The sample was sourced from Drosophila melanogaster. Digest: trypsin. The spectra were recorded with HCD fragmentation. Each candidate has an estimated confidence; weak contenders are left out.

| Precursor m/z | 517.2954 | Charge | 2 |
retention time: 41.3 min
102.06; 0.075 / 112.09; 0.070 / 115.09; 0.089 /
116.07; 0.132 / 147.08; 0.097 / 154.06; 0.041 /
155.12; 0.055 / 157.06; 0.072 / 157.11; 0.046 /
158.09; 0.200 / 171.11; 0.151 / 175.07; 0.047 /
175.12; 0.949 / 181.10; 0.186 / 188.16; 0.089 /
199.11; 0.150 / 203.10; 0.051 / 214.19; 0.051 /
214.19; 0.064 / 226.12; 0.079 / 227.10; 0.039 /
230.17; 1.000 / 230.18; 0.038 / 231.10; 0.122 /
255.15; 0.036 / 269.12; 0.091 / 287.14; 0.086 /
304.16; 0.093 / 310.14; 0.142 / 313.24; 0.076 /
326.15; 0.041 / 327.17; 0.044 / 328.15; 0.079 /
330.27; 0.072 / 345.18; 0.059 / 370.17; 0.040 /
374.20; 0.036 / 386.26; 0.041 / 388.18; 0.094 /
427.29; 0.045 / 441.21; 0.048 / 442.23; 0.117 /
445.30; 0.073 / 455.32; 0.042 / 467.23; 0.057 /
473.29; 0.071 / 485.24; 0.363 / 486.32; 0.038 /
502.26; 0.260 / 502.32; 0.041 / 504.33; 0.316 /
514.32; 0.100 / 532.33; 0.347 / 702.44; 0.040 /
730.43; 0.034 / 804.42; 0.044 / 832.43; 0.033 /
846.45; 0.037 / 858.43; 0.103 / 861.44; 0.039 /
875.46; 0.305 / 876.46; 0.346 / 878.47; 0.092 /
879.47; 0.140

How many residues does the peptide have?
Length: 7 residues.

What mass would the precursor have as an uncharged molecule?
Evaluating 2 × (m/z − 1.00728) gives 1032.576 Da.

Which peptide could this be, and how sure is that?
SSK[TMT6plex]PTER 85%; else none of these 15%

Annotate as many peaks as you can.
175.12 y1+
304.16 y2+
502.26 y4+
175.07 b2+
532.33 b3+
730.43 b5+
157.11 y1-H2O+
158.09 y1-NH3+
287.14 y2-NH3+
388.18 y3-NH3+
485.24 y4-NH3+
157.06 b2-H2O+
514.32 b3-H2O+
147.08 a2+
504.33 a3+
702.44 a5+
310.14 internal PTE-H2O
328.15 internal PTE
102.06 immonium E
112.09 immonium R-NH3
230.17 intact tag